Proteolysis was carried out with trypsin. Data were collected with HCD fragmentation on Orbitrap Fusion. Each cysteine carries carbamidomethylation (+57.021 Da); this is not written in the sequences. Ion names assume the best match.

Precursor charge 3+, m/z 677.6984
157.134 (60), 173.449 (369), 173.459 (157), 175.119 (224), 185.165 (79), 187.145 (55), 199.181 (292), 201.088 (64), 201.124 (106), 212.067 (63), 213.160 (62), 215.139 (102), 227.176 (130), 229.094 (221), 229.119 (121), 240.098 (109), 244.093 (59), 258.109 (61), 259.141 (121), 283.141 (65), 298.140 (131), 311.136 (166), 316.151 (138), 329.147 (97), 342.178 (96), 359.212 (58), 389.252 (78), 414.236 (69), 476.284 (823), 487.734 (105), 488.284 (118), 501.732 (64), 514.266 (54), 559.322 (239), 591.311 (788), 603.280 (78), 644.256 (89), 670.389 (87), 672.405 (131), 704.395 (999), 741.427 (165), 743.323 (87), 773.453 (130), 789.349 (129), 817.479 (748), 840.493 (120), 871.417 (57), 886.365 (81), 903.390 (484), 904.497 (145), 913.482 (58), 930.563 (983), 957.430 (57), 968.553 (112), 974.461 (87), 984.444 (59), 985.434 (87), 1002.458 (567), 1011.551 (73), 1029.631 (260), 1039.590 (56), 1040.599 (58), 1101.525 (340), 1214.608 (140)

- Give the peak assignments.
  704.40 (y6), 930.56 (y8), 476.28 (y4), 591.31 (y5), 817.48 (y7), 1002.46 (b9), 903.39 (b8), 1101.53 (b10), 199.18 (int(IL-CO)), 1029.63 (y9), 175.12 (y1), 1214.61 (b11), 316.15 (int(LDS)), 298.14 (int(LDS-H2O)), 227.18 (int(IL)), 789.35 (b7), 259.14 (y2-NH3), 229.12 (int(VE)), 201.12 (int(SL)), 215.14 (int(LT)), 974.46 (a9), 985.43 (b9-NH3), 886.37 (b8-NH3), 185.17 (int(VI-CO)), 603.28 (b5), 389.25 (y3), 501.73 (b9²⁺), 213.16 (int(VI)), 984.44 (b9-H2O), 244.09 (int(EN)), 359.21 (b3), 187.15 (int(LT-CO))

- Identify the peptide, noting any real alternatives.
    MKVEDGENVVILLDSLTR - very strong

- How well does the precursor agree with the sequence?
  Referenced to the computed m/z of 677.6979, the error is +0.8 ppm.